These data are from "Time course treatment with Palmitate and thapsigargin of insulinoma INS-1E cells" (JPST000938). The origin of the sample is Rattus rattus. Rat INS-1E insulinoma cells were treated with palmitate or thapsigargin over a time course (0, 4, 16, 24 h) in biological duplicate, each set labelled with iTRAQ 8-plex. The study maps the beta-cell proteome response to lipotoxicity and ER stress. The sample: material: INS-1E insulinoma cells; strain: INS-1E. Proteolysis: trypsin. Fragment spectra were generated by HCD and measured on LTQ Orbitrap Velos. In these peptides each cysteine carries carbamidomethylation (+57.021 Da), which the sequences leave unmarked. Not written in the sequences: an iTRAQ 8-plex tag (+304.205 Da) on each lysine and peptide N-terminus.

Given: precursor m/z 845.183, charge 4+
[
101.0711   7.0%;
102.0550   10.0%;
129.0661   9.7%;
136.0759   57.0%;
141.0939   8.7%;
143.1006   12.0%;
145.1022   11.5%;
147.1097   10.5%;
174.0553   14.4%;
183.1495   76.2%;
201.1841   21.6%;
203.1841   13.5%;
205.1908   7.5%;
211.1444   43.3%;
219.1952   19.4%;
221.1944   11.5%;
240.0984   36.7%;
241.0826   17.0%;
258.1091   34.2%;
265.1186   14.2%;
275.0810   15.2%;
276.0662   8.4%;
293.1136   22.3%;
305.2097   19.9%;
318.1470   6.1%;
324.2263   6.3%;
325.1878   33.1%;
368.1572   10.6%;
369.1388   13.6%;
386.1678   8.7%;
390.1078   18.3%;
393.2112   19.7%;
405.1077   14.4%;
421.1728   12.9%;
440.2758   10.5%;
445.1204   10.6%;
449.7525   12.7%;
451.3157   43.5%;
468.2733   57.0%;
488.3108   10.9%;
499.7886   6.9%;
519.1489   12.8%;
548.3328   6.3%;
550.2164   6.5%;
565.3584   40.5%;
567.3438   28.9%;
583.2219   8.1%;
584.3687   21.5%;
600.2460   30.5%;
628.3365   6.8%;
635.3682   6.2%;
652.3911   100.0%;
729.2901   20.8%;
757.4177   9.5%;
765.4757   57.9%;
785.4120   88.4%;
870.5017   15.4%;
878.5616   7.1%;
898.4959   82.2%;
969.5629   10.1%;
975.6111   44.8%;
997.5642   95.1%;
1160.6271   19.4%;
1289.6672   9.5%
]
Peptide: YVW[Dioxidation]LVYEQEQPLNCDEPILSNK
Certainty: strong, 90%
Runners-up: none close
Molecular formula: C138[13C]14H233N35[15N]2O47S
Calculated monoisotopic mass: 3376.7111 Da
Matched intensity: 83%
Backbone bonds with an ion: 13 of 21
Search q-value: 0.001
Labelled peaks: 451.3157 [y1]; 565.3584 [y2]; 652.3911 [y3]; 765.4757 [y4]; 878.5616 [y5]; 975.6111 [y6]; 488.3108 [y6^2]; 468.2733 [b1]; 567.3438 [b2]; 785.4120 [b3]; 898.4959 [b4]; 997.5642 [b5]; 1160.6271 [b6]; 1289.6672 [b7]; 548.3328 [y2-NH3]; 635.3682 [y3-NH3]; 440.2758 [a1]; 757.4177 [a3]; 870.5017 [a4]; 969.5629 [a5]; 183.1495 [internal PL-CO]; 211.1444 [internal PL]; 240.0984 [internal EQ-H2O]; 258.1091 [internal EQ]; 265.1186 [internal YE-CO]; 275.0810 [internal NC]; 276.0662 [internal CD]; 293.1136 [internal YE]; 318.1470 [internal VW[Dioxidation]]; 324.2263 [internal PIL]; 325.1878 [internal PLN]; 368.1572 [internal QEQ-H2O]; 386.1678 [internal QEQ]; 390.1078 [internal NCD]; 405.1077 [internal CDE]; 421.1728 [internal YEQ]; 519.1489 [internal NCDE]; 550.2164 [internal YEQE]; 600.2460 [internal PLNCD]; 729.2901 [internal PLNCDE]; 101.0711 [imm Q]; 102.0550 [imm E]; 136.0759 [imm Y]; 305.2097 [intact tag]